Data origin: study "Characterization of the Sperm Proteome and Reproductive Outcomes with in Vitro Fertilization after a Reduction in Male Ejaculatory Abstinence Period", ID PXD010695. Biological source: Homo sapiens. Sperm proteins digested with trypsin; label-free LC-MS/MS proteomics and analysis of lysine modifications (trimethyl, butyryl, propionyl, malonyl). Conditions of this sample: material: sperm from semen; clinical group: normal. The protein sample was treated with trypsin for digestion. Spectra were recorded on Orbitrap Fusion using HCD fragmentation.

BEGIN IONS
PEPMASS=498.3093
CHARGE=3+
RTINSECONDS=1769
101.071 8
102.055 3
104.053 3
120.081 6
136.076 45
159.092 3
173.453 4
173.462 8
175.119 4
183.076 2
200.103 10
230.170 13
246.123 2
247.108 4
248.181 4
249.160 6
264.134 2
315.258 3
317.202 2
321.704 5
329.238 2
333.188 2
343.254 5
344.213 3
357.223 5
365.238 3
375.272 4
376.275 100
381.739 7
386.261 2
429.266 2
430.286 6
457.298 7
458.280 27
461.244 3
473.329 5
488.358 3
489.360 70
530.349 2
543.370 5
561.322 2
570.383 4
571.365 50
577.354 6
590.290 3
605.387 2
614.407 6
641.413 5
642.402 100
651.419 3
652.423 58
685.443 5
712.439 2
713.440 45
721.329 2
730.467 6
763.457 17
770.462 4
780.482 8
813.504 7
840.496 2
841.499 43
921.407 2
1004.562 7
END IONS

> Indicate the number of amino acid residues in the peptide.
The peptide has 9 residues.

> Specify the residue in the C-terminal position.
Lysine, K.

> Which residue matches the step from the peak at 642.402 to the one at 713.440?
Difference 71.038, in line with alanine (A) (residue mass 71.037).

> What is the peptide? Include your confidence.
(+229.16)-IDLAAQYIK(+229.16) (very high, 99%)

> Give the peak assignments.
376.275 = y1, 489.360 = y2, 652.423 = y3, 780.482 = y4, 343.254 = b1, 458.280 = b2, 571.365 = b3, 642.402 = b4, 713.440 = b5, 841.499 = b6, 1004.562 = b7, 763.457 = y4-NH3, 315.258 = a1, 430.286 = a2, 543.370 = a3, 614.407 = a4, 685.443 = a5, 813.504 = a6, 200.103 = internal AQ, 101.071 = immonium Q, 136.076 = immonium Y, 230.170 = whole tag